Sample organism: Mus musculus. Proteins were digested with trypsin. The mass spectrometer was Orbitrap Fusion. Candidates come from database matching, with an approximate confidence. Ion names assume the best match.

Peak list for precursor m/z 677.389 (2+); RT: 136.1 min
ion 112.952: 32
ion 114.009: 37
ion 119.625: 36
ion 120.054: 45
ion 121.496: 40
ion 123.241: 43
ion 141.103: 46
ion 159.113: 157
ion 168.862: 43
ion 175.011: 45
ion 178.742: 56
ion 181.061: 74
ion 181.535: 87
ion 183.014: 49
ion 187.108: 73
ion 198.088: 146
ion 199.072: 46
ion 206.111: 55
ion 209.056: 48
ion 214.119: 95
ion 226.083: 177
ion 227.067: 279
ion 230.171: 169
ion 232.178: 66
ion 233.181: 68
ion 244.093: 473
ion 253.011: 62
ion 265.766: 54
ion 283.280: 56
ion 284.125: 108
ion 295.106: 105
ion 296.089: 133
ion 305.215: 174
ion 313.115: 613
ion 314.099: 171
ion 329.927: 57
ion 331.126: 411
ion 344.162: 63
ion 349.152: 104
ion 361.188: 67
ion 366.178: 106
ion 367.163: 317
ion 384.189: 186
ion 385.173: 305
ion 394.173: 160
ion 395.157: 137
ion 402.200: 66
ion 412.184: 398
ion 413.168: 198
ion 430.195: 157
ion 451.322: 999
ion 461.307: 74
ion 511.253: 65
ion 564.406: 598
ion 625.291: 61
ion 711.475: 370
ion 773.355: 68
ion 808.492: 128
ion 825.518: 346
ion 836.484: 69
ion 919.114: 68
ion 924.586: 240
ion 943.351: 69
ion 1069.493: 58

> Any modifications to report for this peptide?
Reportable modification: yes; a TMTpro tag on K9.

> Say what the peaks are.
ion	m/z
internal SV-28	159.113
internal SV	187.108
internal VN	214.119
b2-18	226.083
b2-17	227.067
b2	244.093
whole tag	305.215
b3-18	313.115
b3-17	314.099
b3	331.126
internal VNF	361.188
a4	402.200
b4-18	412.184
b4-17	413.168
b4	430.195
y1	451.322
b5-18	511.253
y2	564.406
b6-18	625.291
y3	711.475
b7-17	773.355
y4-17	808.492
y4	825.518
y5	924.586

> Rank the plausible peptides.
QDSVVNFLK[TMTpro]
Confidence: 0.99

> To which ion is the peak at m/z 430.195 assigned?
You are looking at b4 at m/z 430.195, which corresponds to the first 4 residues (QDSV), charge 1+.

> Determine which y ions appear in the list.
y1, y2, y3, y4 and y5.

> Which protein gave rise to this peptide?
Carnitine O-acetyltransferase (Crat, P47934), residues 187 to 195.

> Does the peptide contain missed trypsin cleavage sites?
No site was missed.